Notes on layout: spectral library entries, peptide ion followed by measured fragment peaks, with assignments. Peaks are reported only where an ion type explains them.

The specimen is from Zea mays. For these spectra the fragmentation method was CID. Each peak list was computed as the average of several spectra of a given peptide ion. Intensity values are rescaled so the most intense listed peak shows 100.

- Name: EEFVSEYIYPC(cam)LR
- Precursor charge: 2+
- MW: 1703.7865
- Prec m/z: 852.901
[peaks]
MZ=259.0879|INT=17 b2
MZ=388.1445|INT=14 b3-H2O
MZ=406.1540|INT=42 b3
MZ=477.2271|INT=9 a4
MZ=487.2104|INT=15 b4-H2O
MZ=505.2213|INT=22 b4
MZ=545.2781|INT=100 y4
MZ=574.2419|INT=14 b5-H2O
MZ=592.2529|INT=14 b5
MZ=703.2828|INT=21 b6-H2O
MZ=708.3392|INT=93 y5
MZ=721.2940|INT=17 b6
MZ=723.8456|INT=9 y11(2+)
MZ=821.4221|INT=51 y6
MZ=856.3604|INT=10 a7
MZ=866.3460|INT=13 b7-H2O
MZ=884.3550|INT=25 b7
MZ=979.4268|INT=9 b8-H2O
MZ=984.4848|INT=50 y7
MZ=997.4368|INT=20 b8
MZ=1113.5236|INT=20 y8
MZ=1160.4999|INT=9 b9
MZ=1200.5581|INT=51 y9
MZ=1299.6230|INT=10 y10
Estimated confidence: 0.99